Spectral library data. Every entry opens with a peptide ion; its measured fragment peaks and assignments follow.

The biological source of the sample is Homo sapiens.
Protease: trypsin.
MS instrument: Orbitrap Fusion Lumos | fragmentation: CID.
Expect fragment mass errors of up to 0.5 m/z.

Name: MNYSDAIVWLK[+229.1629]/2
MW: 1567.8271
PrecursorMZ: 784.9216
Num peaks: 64
376.3 63 y1+
377.2 17 y1+ isotope
472.3 6 y2-NH3+
489.4 66 y2+
490.4 24 y2+ isotope
505.3 8
611.3 6 b5+
636.4 8
647.2 7
663.1 6
664.2 7 b6-H2O+
665.3 12 b6-NH3+
666.2 6 b6-NH3+ isotope
672.4 8
675.5 100 y3+
676.4 81
682.4 8 b6+
686.4 11
691.3 6
719.7 6 y10++
733.6 6
739.4 7
751.3 7
753.4 6
757.6 6 y4-NH3+
760.3 9
761.4 10
762.6 6
763.7 8
764.5 14
765.4 6
767.5 18
768.7 16
773.3 9
774.5 83 y4+
775.5 63
776.5 18
795.3 9 b7+
796.4 9
806.6 10
821.5 6
877.4 24 b8-NH3+
878.4 26
879.2 11
887.6 12 y5+
888.6 21
894.4 30 b8+
895.4 36
958.6 6 y6+
959.7 9
1063.5 11 b9-NH3+
1064.5 15
1074.7 5
1080.5 13 b9+
1081.5 43
1098.7 9
1161.7 9
1176.6 9 b10-NH3+
1177.6 9
1193.6 13 b10+
1194.5 58
1227.7 7
1412.9 7
1414.8 5
Confidence: very high

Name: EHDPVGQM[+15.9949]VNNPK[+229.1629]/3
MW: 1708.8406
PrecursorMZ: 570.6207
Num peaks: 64
237.1 13 y2++
294.2 5 y3++
351.3 6 y4++
376.3 11 y1+
382.2 6
446.9 6
455.7 16 b8++
459.5 3
473.3 100 y2+
474.4 22
491.3 5
496.7 9
504.2 4
505.3 14 b9++
521.9 3
526.2 6
527.9 5
530.5 4
532.1 8
534.7 11
538.0 5
538.9 11
540.4 5
541.7 5
543.6 10
546.3 5
547.6 7
548.4 7
549.6 23
550.2 7
552.8 14
553.4 28 b10-H2O++
554.4 9
555.6 11
556.4 5
557.4 4
558.2 12
559.0 100
559.6 12
560.3 16 b5-H2O+
561.7 27
562.4 16 b10++
564.7 7
578.3 12 b5+
587.4 21 y3+
596.7 6
601.6 5
610.6 39
619.3 59 b11++
643.3 4
660.4 10
664.8 6 y10++
667.8 5 b12++
701.5 18 y4+
714.0 6
745.3 3 b7-H2O+
763.3 8 b7+
910.3 4 b8+
946.5 4
991.5 5 b9-H2O+
1003.5 4
1009.5 5 b9+
1123.6 3 b10+
1237.6 5 b11+
Confidence: very high

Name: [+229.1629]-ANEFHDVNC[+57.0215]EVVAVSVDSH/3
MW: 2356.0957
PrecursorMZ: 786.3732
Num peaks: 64
358.2 8 y3+
376.3 17
414.8 9 b5++
463.4 20
472.5 62 b6++
508.0 13
522.0 27
533.0 8
534.4 10
544.3 56 y5+
545.3 15 y5+ isotope
579.1 30 b8++
643.3 15 y6+
644.6 15
648.4 8
659.1 26 b9++
678.2 17
691.4 18 b4+
709.5 12
714.4 37 y7+
715.3 22 y7+ isotope
723.7 100 b10++
750.7 9
758.7 10
759.4 16
764.1 8 b11-H2O++
764.9 10
765.6 10 y14++
768.6 12
769.4 12
770.4 12
771.3 10
773.2 94 b11++
774.9 17
775.8 25
777.8 15
813.5 34 y8+
814.4 23 y8+ isotope
822.8 89 b12++
823.6 9
828.4 8 b5+
832.3 8
858.3 97 b13++
899.1 10
907.4 10 y16++ or b14++
908.0 56
912.5 15 y9+
913.5 15
925.5 11 b6-H2O+
942.4 17
943.4 9
951.3 10 b15++
992.0 12
1039.5 7
1041.5 8 y10+
1042.5 14 b7+
1058.6 34
1093.1 10
1102.1 16
1110.5 17
1201.6 9 y11+
1202.6 9
1315.7 11 y12+
1316.6 18 b9+
Confidence: very high

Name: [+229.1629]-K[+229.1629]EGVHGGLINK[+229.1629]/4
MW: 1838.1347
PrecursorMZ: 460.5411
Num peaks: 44
216.2 1
228.2 3
230.2 3
245.7 2
293.6 2
302.2 6 y3++
313.3 2
337.2 3
341.3 1
356.3 4
358.8 2
375.3 35 y9+++ or b7+++
376.3 14
403.7 58
407.0 2
413.0 100 b8+++
413.6 2
415.8 2
422.8 1
436.8 4 b4++
441.4 50
444.8 2
450.7 50 b9+++
451.9 2
472.4 1
473.3 5 y2-NH3+
479.4 1
488.9 29 b10+++
490.3 79 y2+
491.3 9 y2+ isotope
494.7 2
501.3 2
505.4 20 b5++
533.9 3
561.5 3
562.4 18 y9++ or b7++
586.4 3 y3-NH3+
603.5 18 y3+
604.7 7
605.5 1
614.4 2
619.0 68 b8++
675.5 9 b9++
716.5 1
Confidence: very high

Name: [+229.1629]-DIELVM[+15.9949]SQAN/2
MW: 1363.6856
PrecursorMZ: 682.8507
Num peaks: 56
204.1 1 y2+
287.2 1
345.2 1
363.2 2
400.3 1
402.3 1
419.2 3 y4+
434.2 1
458.2 2 b2+
473.8 9
494.7 2
505.4 2
508.3 1
517.3 3
525.8 2
529.3 1
544.3 3
548.2 2
549.2 2 y5-NH3+
566.2 13 y5+
572.4 6
579.8 4
581.4 8
587.4 5 b3+
604.4 2
607.8 3
616.9 100
634.0 1
636.3 2
642.4 1
647.3 1
648.4 3 y6-NH3+
651.0 2
652.1 2
661.2 2
662.7 1
665.3 7 y6+
666.2 3 y6+ isotope
670.7 1
672.0 29
673.9 6 precursor-H2O++
700.5 8 b4+
734.4 3
743.4 2
751.5 1
752.5 1
771.6 1
778.4 3 y7+
799.5 27 b5+
907.4 1
946.5 14 b6+
992.5 2
1007.6 1
1033.6 3 b7+
1158.5 1
1161.6 10 b8+
Confidence: very high